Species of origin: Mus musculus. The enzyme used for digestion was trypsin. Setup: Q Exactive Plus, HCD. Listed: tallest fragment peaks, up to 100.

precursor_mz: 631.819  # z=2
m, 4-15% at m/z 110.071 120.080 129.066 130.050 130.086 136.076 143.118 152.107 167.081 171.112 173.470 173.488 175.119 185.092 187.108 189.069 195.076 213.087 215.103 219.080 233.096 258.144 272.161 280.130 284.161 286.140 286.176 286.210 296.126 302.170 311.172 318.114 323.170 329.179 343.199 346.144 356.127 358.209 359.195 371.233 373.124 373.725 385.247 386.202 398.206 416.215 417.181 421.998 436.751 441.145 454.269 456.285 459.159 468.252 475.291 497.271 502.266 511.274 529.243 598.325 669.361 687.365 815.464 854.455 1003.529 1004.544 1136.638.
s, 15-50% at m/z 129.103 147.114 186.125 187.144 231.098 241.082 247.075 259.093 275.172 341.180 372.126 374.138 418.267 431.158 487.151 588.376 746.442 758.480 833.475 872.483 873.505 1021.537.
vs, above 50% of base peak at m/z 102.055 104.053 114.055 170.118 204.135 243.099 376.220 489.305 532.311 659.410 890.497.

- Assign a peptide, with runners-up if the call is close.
  EEMDVAVAK(hib)GK, probability 0.90

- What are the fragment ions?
  204.135,y2
102.055,a1
659.410,y6
104.053,imm M
489.305,y4
418.267,y3
231.098,a2
259.093,b2
129.103,y1-18
588.376,y5
487.151,b4-18
241.082,b2-18
873.505,y8
147.114,y1
372.126,b3-18
186.125,y2-18
758.480,y7
187.108,y2-17
1004.544,y9
346.144,int. MDV
286.140,int. DVA
286.176,y5-17^2
371.233,y7-17^2
130.086,y1-17
417.181,int. MDVA
385.247,int. VAK(hib)
343.199,int. AK(hib)G
456.285,int. AVAK(hib)